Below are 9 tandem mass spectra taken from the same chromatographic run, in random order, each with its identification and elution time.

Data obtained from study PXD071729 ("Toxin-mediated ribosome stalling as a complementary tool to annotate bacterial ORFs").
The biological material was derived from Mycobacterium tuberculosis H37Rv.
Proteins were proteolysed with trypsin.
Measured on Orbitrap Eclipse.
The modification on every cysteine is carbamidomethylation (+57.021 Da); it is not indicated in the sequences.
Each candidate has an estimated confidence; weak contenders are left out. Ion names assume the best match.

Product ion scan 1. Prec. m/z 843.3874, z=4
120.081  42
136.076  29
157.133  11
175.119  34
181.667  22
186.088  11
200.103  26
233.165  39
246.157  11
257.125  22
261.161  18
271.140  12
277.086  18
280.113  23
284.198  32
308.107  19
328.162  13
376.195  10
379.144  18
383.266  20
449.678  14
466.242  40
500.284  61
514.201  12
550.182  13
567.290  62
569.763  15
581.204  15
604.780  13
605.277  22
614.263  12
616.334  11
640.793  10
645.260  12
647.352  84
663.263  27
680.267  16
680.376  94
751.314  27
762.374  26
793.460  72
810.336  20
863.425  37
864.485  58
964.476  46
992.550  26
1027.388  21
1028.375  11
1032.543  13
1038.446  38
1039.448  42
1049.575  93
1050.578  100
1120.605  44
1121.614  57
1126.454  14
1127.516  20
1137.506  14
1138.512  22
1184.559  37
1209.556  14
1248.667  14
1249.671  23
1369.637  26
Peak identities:
175.119 y_1 +R
500.284 y_4 +PVE
647.352 y_5 +F
762.374 y_6 +D
863.425 y_7 +T
964.476 y_8 +T
1184.559 y_10 +GY
1369.637 y_13 +GGA
308.107 b_2 +CF
379.144 b_3 +A
581.204 b_5 +SD
680.267 b_6 +V
751.314 b_7 +A
1027.388 b_9 +M[Oxidation]E
1126.454 b_10 +V
280.113 a_2
186.088 internal GGA
120.081 Imm-F
136.076 Imm-Y
Proposed sequence: CFASDVAM[Oxidation]EVTTDAVQLFGGAGYTTDFPVER [99%]
Apparently also in the isolation window: IFDDGDFLDVAAQAGQAIITGYAR [z=3] - y_2 246.157, b_2 261.161, y_4 466.242, y_5 567.290, b_6 663.263, y_6 680.376, y_7 793.460, b_7 810.336, y_9 992.550, b_9 1038.446, y_10 1049.575, b_10 1137.506, y_12 1248.667
Eluted at 125.0 min

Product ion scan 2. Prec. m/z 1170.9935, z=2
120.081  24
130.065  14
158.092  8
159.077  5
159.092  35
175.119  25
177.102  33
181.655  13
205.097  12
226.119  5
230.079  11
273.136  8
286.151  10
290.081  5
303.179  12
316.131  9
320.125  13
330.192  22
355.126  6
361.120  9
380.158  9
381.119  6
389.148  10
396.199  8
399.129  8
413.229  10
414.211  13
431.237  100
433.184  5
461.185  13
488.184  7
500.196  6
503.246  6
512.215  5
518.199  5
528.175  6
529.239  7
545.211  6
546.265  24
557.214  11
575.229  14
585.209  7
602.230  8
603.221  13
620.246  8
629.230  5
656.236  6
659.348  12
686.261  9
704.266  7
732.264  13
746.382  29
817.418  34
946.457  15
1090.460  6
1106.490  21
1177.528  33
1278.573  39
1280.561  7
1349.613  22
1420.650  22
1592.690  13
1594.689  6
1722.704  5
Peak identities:
175.119 y_1 +R
303.179 y_2 +Q
431.237 y_3 +Q
546.265 y_4 +D
659.348 y_5 +L
746.382 y_6 +S
817.418 y_7 +A
946.457 y_8 +E
1106.490 y_9 +C
1177.528 y_10 +A
1278.573 y_11 +T
1349.613 y_12 +A
1420.650 y_13 +A
1592.690 y_15 +GD
205.097 b_2 +GF
320.125 b_3 +D
620.246 b_5 +NW
158.092 y_1-NH3
286.151 y_2-NH3
413.229 y_3-H2O
414.211 y_3-NH3
529.239 y_4-NH3
602.230 b_5-H2O
603.221 b_5-NH3
732.264 b_6-NH3
177.102 a_2
159.077 internal AS
230.079 internal DN
290.081 internal CE
316.131 internal WE
361.120 internal ACE
120.081 Imm-F
159.092 Imm-W
Proposed sequence: GFDNWEGDAATACEASLDQQR [99%]
Eluted at 85.7 min

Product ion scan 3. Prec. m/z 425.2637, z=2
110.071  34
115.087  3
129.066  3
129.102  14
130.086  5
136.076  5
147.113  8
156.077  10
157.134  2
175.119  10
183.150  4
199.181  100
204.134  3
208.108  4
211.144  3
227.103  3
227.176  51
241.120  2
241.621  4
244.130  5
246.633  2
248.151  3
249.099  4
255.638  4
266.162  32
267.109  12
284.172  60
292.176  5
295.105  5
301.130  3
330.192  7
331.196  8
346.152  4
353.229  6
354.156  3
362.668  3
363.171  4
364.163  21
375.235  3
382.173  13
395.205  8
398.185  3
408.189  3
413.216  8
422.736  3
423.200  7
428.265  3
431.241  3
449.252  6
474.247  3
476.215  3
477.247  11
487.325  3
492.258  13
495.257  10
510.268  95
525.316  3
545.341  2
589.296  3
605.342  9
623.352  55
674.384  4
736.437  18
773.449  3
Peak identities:
147.113 y_1 +K
284.172 y_2 +H
413.216 y_3 +E
510.268 y_4 +P
255.638 y_4++
623.352 y_5 +L
736.437 y_6 +L
227.176 b_2 +IL
129.102 y_1-H2O
130.086 y_1-NH3
266.162 y_2-H2O
395.205 y_3-H2O
492.258 y_4-H2O
246.633 y_4-H2O++
605.342 y_5-H2O
199.181 a_2
183.150 internal LP-CO
211.144 internal LP
227.103 internal PE
249.099 internal EH-H2O
267.109 internal EH
346.152 internal PEH-H2O
364.163 internal PEH
477.247 internal LPEH
110.071 Imm-H
Proposed sequence: ILLPEHK [99%]
Eluted at 42.3 min

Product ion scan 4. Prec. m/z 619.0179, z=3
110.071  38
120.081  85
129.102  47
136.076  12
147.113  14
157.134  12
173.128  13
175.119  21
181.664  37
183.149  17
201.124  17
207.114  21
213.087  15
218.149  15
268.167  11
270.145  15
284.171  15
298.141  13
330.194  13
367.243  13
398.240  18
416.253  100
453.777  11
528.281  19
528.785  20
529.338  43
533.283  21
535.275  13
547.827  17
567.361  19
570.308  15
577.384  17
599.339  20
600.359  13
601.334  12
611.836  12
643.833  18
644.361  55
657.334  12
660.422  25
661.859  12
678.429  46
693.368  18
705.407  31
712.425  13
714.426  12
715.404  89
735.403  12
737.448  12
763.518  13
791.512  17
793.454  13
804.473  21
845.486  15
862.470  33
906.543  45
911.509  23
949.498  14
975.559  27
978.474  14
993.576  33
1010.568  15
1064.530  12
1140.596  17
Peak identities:
147.113 y_1 +K
218.149 y_2 +A
416.253 y_4 +PT
529.338 y_5 +L
644.361 y_6 +D
715.404 y_7 +A
862.470 y_8 +F
949.498 y_9 +S
1064.530 y_10 +D
367.243 b_3 +LPR
577.384 b_5 +PL
678.429 b_6 +T
791.512 b_7 +L
906.543 b_8 +D
453.777 b_8++
993.576 b_9 +S
129.102 y_1-H2O
201.124 y_2-NH3
398.240 y_4-H2O
175.119 b_3-H2O++
660.422 b_6-H2O
975.559 b_9-H2O
183.149 a_2
763.518 a_7
270.145 internal PTA
120.081 Imm-F
Proposed sequence: LPRPLTLDSFADLPTAK [99%]
Eluted at 107.2 min

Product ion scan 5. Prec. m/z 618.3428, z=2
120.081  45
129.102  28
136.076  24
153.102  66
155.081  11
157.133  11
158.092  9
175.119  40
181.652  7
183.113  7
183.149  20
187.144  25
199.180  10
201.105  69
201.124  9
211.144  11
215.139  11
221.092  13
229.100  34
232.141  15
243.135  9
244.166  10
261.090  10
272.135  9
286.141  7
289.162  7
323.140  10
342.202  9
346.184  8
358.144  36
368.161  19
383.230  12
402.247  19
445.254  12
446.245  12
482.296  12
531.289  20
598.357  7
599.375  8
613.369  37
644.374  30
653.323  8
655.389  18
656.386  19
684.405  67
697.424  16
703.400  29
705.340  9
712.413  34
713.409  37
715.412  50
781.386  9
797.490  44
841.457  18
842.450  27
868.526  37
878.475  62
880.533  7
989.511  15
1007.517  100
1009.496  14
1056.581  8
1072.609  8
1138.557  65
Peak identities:
175.119 y_1 +R
613.369 y_5
684.405 y_6 +A
797.490 y_7 +I
868.526 y_8 +A
1072.609 y_10 +GF
221.092 b_2 +YG
368.161 b_3 +F
158.092 y_1-NH3
342.202 internal ELV
120.081 Imm-F
136.076 Imm-Y
Proposed sequence: YGFAIAPELVR [99%]
Apparently also in the isolation window: SKPTIAVVTLEGPIVNGR [z=3] - y_2 232.141, y_3 346.184, y_4 445.254, b_6 598.357, y_6 655.389, b_7 697.424, y_7 712.413, y_8 841.457
Eluted at 100.8 min

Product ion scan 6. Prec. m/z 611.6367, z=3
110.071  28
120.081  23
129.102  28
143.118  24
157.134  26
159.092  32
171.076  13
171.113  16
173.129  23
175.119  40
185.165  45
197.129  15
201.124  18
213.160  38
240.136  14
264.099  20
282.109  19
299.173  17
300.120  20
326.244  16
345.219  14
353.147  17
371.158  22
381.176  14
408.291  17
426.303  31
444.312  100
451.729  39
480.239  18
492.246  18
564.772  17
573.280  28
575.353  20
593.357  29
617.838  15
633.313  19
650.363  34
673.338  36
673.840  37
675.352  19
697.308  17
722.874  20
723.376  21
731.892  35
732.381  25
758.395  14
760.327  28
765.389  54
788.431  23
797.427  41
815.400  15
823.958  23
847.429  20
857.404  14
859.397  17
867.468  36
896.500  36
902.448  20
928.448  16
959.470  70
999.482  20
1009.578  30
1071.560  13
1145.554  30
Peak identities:
175.119 y_1 +R
650.363 y_6
765.389 y_7 +D
902.448 y_8 +H
451.729 y_8++
959.470 y_9 +G
480.239 y_9++
1145.554 y_10 +W
573.280 y_10++
673.338 y_12++ +SL
722.874 y_13++ +V
758.395 y_14++ +A
564.772 y_10-NH3++
300.120 b_3-H2O
371.158 b_4-H2O
110.071 Imm-H
120.081 Imm-F
159.092 Imm-W
673.840 y_12++ M+1
723.376 y_13++ M+1
Proposed sequence: ESTAVSLWGHDFTVGAR [99%]
Eluted at 102.0 min

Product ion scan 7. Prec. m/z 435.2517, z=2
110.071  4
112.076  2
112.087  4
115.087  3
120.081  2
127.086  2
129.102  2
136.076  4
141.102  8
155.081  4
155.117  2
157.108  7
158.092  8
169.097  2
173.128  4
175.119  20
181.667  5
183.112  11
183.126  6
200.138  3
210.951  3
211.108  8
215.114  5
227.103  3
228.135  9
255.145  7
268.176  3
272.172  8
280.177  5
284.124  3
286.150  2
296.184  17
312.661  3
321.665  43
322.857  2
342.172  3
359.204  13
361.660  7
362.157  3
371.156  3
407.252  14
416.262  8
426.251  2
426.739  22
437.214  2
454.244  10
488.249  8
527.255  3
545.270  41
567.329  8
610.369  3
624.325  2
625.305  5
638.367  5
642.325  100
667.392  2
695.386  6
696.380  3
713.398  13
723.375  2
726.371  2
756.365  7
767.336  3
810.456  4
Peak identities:
175.119 y_1 +R
416.262 y_4 +LAG
713.398 y_7 +APE
454.244 b_4
567.329 b_5 +L
638.367 b_6 +A
695.386 b_7 +G
157.108 y_1-H2O
158.092 y_1-NH3
215.114 y_2-NH3
286.150 y_3-NH3
437.214 b_4-NH3
610.369 a_6
667.392 a_7
426.251 prec-H2O++
426.739 prec-NH3++
112.087 Imm-R-NH3
Proposed sequence: RAPELAGR [99%]
Apparently also in the isolation window: INPGESPR [z=2] - b_2 228.135, y_2 272.172, y_3 359.204, y_4 488.249, y_5 545.270, y_6 642.325, y_7 756.365
Eluted at 25.6 min

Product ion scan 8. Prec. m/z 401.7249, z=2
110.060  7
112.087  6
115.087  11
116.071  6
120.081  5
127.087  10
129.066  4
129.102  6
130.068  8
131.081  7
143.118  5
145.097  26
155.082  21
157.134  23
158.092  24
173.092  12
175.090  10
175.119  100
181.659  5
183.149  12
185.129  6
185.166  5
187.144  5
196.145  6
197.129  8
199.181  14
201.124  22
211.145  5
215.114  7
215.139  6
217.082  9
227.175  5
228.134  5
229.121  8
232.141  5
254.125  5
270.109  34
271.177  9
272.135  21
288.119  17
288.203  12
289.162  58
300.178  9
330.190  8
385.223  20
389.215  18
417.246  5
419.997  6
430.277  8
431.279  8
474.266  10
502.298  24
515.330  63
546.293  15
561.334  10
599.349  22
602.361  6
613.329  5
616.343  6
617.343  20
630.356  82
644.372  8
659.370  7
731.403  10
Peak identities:
175.119 y_1 +R
232.141 y_2 +G
289.162 y_3 +G
515.330 y_5 +LL
630.356 y_6 +D
731.403 y_7 +T
173.092 b_2 +AT
288.119 b_3 +D
158.092 y_1-NH3
215.114 y_2-NH3
272.135 y_3-NH3
385.223 y_4-NH3
613.329 y_6-NH3
155.082 b_2-H2O
270.109 b_3-H2O
145.097 a_2
199.181 internal LL-CO
217.082 internal TD
227.175 internal LL
228.134 internal LGG
112.087 Imm-R-NH3
Proposed sequence: ATDLLGGR [98%]
Eluted at 44.9 min

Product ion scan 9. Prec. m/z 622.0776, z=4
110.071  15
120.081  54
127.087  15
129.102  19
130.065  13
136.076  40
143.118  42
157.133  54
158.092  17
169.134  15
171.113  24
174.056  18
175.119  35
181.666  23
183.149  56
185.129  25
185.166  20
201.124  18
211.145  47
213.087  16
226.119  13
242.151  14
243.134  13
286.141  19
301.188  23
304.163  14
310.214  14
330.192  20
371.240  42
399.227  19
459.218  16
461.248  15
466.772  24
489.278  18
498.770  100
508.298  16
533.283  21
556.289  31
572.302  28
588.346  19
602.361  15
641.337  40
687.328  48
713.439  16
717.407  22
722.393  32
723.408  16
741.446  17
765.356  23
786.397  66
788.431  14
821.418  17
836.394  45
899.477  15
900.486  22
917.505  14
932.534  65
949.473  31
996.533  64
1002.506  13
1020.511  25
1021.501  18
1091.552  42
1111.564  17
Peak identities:
175.119 y_1 +R
459.218 y_3 +HM[Oxidation]
572.302 y_4 +L
687.328 y_5 +D
786.397 y_6 +V
899.477 y_7 +I
996.533 y_8 +P
498.770 y_8++
1111.564 y_9 +D
556.289 y_9++
641.337 y_11++ +GL
917.505 y_17++
765.356 b_8
836.394 b_9 +A
949.473 b_10 +L
1020.511 b_11 +A
1091.552 b_12 +A
158.092 y_1-NH3
508.298 y_4-CH4SO
722.393 y_6-CH4SO
932.534 y_8-CH4SO
466.772 y_8-CH4SO++
1002.506 b_11-H2O
242.151 internal GLA
286.141 internal GLD
310.214 internal PIV
399.227 internal LGLD
533.283 internal PGHGLA
110.071 Imm-H
Proposed sequence: SSEPGHGLALAALGLDPIVDLHM[Oxidation]R [99%]
Eluted at 113.2 min